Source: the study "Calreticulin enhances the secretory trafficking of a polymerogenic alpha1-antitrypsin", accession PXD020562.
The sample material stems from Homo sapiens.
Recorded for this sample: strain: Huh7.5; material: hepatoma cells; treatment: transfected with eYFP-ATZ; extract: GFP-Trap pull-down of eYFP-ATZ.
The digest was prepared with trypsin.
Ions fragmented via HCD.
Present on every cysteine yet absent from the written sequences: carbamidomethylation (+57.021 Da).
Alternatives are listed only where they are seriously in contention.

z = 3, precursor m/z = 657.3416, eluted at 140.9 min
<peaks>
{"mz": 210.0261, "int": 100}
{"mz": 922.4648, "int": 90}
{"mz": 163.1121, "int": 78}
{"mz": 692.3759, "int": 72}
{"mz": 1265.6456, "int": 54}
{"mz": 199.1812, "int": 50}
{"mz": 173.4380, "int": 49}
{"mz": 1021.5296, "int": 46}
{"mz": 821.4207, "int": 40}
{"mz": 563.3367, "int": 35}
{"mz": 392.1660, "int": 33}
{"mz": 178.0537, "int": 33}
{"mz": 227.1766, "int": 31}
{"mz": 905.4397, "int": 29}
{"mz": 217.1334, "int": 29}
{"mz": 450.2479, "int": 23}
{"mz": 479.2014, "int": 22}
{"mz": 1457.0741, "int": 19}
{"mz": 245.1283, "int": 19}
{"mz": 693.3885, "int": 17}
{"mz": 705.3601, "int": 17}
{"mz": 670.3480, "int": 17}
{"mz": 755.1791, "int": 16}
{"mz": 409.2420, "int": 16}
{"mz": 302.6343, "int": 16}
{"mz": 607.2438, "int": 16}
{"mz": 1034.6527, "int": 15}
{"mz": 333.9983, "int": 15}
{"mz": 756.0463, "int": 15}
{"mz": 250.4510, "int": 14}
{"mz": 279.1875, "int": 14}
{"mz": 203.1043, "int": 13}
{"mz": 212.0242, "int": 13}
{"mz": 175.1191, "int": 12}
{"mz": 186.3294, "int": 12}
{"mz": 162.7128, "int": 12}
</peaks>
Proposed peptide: LLSPFM[Oxidation]PFVTEELFQR - very high
Modifications: oxidation on M6
Molecular formula: C93H140N20O25S
Theoretical neutral mass: 1969.0019 Da
Precursor error: +0.5 ppm
Share of listed intensity explained: 53%
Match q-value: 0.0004
Organism: Homo sapiens
Stretches of unproven order: S3-M6, P7-F8, F14-Q15
What each peak is:
<peaks>
{"mz": 210.0261, "int": 100} "?"
{"mz": 922.4648, "int": 90} "y7+"
{"mz": 163.1121, "int": 78} "?"
{"mz": 692.3759, "int": 72} "y5+"
{"mz": 1265.6456, "int": 54} "y10+"
{"mz": 199.1812, "int": 50} "a2+"
{"mz": 173.4380, "int": 49} "?"
{"mz": 1021.5296, "int": 46} "y8+"
{"mz": 821.4207, "int": 40} "y6+"
{"mz": 563.3367, "int": 35} "y4+"
{"mz": 392.1660, "int": 33} "internal PFM[Oxidation]"
{"mz": 178.0537, "int": 33} "?"
{"mz": 227.1766, "int": 31} "b2+"
{"mz": 905.4397, "int": 29} "y7-NH3+"
{"mz": 217.1334, "int": 29} "internal PF-CO"
{"mz": 450.2479, "int": 23} "y3+"
{"mz": 479.2014, "int": 22} "?"
{"mz": 1457.0741, "int": 19} "?"
{"mz": 245.1283, "int": 19} "internal PF"
{"mz": 693.3885, "int": 17} "?"
{"mz": 705.3601, "int": 17} "b6+"
{"mz": 670.3480, "int": 17} "?"
{"mz": 755.1791, "int": 16} "?"
{"mz": 409.2420, "int": 16} "?"
{"mz": 302.6343, "int": 16} "?"
{"mz": 607.2438, "int": 16} "?"
{"mz": 1034.6527, "int": 15} "?"
{"mz": 333.9983, "int": 15} "?"
{"mz": 756.0463, "int": 15} "?"
{"mz": 250.4510, "int": 14} "?"
{"mz": 279.1875, "int": 14} "?"
{"mz": 203.1043, "int": 13} "?"
{"mz": 212.0242, "int": 13} "?"
{"mz": 175.1191, "int": 12} "y1+"
{"mz": 186.3294, "int": 12} "?"
{"mz": 162.7128, "int": 12} "?"
</peaks>